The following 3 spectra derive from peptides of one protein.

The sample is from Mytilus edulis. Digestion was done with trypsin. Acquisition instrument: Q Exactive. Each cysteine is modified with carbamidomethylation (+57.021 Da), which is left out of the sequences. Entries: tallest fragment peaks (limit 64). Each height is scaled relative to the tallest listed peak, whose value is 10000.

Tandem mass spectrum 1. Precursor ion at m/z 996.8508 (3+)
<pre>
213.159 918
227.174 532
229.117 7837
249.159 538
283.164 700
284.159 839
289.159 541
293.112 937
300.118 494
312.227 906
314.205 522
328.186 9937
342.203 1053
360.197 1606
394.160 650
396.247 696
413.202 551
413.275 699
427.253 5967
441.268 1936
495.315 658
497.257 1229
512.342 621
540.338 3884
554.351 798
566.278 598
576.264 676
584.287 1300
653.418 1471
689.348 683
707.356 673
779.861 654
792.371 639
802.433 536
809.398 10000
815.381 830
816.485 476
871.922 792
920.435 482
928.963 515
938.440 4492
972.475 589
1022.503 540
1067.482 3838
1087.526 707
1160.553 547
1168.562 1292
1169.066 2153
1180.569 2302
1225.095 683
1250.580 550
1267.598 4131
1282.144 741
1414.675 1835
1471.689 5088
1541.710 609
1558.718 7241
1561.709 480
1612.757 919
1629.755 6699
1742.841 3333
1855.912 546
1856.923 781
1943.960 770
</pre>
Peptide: DLVVLLYETSLLASGFSLEEPQSHANR
Confidence: 99%
Peaks accounted for:
- 289.159: y2
- 360.197: y3
- 497.257: y4
- 584.287: y5
- 809.398: y7
- 938.440: y8
- 1067.482: y9
- 1180.569: y10
- 1267.598: y11
- 1414.675: y12
- 1471.689: y13
- 1558.718: y14
- 779.861: y14++
- 1629.755: y15
- 815.381: y15++
- 1742.841: y16
- 871.922: y16++
- 1855.912: y17
- 1022.503: y19++
- 1168.562: y21++
- 1225.095: y22++
- 229.117: b2
- 328.186: b3
- 427.253: b4
- 540.338: b5
- 653.418: b6
- 816.485: b7
- 566.278: y5-H2O
- 792.371: y7-NH3
- 920.435: y8-H2O
- 1250.580: y11-NH3
- 512.342: a5
- 213.159: internal LV
- 227.174: internal LL
- 293.112: internal YE
- 312.227: internal LVV
- 314.205: internal SLL
- 394.160: internal YET
- 1169.066: y21++ iso1
- 1856.923: y17 iso1

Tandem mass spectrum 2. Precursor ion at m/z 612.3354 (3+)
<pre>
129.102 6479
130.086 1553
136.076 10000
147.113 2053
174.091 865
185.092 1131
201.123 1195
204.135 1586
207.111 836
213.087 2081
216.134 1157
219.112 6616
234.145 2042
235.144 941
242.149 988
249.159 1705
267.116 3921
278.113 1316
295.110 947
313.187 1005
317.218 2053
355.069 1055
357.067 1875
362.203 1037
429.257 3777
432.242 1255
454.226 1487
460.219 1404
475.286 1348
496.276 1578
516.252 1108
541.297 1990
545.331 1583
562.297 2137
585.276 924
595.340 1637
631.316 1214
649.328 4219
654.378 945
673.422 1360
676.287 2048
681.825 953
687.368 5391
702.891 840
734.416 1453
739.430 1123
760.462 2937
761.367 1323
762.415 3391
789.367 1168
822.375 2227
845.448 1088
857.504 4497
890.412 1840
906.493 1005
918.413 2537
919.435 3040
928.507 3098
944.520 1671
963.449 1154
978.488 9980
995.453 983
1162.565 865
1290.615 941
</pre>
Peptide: IRYESLTDPSKLDLGK
Confidence: 99%
Peaks accounted for:
- 147.113: y1
- 204.135: y2
- 317.218: y3
- 432.242: y4
- 545.331: y5
- 673.422: y6
- 760.462: y7
- 857.504: y8
- 429.257: y8++
- 562.297: b4
- 649.328: b5
- 762.415: b6
- 978.488: b8
- 1162.565: b10
- 129.102: y1-H2O
- 130.086: y1-NH3
- 631.316: b5-H2O
- 845.448: b7-H2O
- 734.416: a6
- 185.092: internal PS
- 201.123: internal SL
- 213.087: internal DP
- 216.134: internal SK
- 313.187: internal PSK
- 541.297: internal PSKLD
- 654.378: internal PSKLDL
- 136.076: Imm-Y

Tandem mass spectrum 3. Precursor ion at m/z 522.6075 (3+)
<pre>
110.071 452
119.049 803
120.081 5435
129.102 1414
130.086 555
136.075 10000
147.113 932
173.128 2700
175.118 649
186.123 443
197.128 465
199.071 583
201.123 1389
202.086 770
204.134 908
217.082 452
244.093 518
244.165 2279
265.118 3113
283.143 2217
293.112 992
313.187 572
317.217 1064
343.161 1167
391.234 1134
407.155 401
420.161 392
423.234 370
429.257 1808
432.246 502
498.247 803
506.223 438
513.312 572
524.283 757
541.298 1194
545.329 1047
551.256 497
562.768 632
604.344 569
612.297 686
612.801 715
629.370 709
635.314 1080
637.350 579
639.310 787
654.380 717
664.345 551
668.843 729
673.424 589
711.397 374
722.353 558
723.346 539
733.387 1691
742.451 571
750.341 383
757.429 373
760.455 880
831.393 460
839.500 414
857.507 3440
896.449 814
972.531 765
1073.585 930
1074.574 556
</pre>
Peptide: YESLTDPSKLDLGK
Confidence: 99%
Peaks accounted for:
- 147.113: y1
- 204.134: y2
- 317.217: y3
- 432.246: y4
- 545.329: y5
- 673.424: y6
- 760.455: y7
- 857.507: y8
- 429.257: y8++
- 972.531: y9
- 1073.585: y10
- 637.350: y12++
- 293.112: b2
- 129.102: y1-H2O
- 130.086: y1-NH3
- 186.123: y2-H2O
- 742.451: y7-H2O
- 839.500: y8-H2O
- 265.118: a2
- 173.128: internal SL-CO
- 199.071: internal ES-H2O
- 201.123: internal SL
- 217.082: internal ES
- 313.187: internal PSK
- 541.298: internal PSKLD
- 654.380: internal PSKLDL
- 136.075: Imm-Y
Looks chimeric with: EHNGLLLM(ox)DTTFR (3+), giving y1 175.118, y3 423.234, y4 524.283, b5 551.256, y5 639.310

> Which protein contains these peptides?
HSP90A (MEDL_57432, A0A8S3UNI6).

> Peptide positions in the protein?
IRYESLTDPSKLDLGK (312-327), YESLTDPSKLDLGK (314-327), DLVVLLYETSLLASGFSLEEPQSHANR (910-936).

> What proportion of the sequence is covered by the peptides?
Coverage 4% (43/979 residues).